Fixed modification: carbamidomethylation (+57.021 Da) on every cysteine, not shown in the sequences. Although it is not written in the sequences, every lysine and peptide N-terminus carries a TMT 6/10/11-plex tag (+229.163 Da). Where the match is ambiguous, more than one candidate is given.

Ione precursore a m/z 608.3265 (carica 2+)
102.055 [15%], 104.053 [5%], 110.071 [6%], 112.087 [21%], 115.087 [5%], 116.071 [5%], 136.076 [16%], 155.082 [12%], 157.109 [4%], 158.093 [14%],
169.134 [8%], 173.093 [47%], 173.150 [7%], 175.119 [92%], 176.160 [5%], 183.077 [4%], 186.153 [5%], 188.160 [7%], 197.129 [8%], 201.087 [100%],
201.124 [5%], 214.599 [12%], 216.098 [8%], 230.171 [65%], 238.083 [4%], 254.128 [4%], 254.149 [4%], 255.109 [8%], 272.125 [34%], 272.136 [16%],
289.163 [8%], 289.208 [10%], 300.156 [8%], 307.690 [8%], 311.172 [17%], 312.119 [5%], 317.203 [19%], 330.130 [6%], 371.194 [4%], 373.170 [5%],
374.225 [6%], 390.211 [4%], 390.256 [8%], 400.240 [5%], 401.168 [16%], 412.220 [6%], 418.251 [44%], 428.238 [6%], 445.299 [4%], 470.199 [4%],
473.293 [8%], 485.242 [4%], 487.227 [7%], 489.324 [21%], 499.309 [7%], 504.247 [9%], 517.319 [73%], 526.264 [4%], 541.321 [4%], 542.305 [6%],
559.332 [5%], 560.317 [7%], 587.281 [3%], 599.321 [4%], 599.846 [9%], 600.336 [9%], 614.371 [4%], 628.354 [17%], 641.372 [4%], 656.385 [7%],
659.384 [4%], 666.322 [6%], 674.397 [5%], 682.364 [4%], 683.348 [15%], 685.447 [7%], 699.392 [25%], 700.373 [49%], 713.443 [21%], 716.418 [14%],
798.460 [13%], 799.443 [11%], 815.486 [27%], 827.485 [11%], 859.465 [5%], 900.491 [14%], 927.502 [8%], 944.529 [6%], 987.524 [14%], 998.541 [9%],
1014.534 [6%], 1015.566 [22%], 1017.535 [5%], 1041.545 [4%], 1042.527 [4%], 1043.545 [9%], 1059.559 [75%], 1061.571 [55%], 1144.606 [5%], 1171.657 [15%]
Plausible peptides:
- NCPVINNR 90%
Mods: only the fixed ones
Theoretical neutral mass: 1214.6393 Da
Bond coverage: 4 of 7
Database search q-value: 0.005
Protein match: Spindle and centriole-associated protein 1 (SPICE1, Q8N0Z3)
Residues: 452-459
Protein's organism: Homo sapiens
Measured neutral mass: 1214.638 Da
Peaks accounted for:
* 175.119 = y1+
* 289.163 = y2+
* 504.247 = b2+
* 700.373 = b4+
* 927.502 = b6+
* 1041.545 = b7+
* 157.109 = y1-H2O+
* 158.093 = y1-NH3+
* 272.136 = y2-NH3+
* 487.227 = b2-NH3+
* 682.364 = b4-H2O+
* 683.348 = b4-NH3+
* 599.321 = parent-H2O++
* 112.087 = imm. R-NH3
* 230.171 = tag ion

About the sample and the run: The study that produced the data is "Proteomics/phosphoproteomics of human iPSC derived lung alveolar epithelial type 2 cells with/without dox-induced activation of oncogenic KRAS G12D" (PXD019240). Source species: Homo sapiens. Recorded for this sample: strain: iPSC line with NKX2-1 GFP and SFTPC tdTomato reporters; material: iPSC-derived alveolar epithelial type 2 cells; genotype: doxycycline-inducible KRAS G12D in AAVS1; extract: whole proteome; tmt mix: doxycycline vs vehicle. The enzyme used for digestion was trypsin. The instrument in this experiment was Q Exactive HF-X. Charge deconvolution was applied to those fragments whose charge was readable.